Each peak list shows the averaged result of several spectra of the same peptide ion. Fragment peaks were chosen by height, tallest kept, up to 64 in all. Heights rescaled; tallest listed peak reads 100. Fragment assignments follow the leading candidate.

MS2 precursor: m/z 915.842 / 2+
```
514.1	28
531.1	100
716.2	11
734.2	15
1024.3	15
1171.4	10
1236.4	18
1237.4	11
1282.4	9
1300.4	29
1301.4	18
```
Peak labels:
514.1,y5-NH3
531.1,y5
1024.3,b9
1171.4,b10
1282.4,b11-H2O
1300.4,b11
1301.4,b11 isotope
Top candidate: EM[Oxidation]HPDGDPEFEPEGDN 0.60

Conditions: Biological source: Zea mays. Peptide fragmentation: HCD. Fragment masses are of low resolution, good to about 0.5 m/z.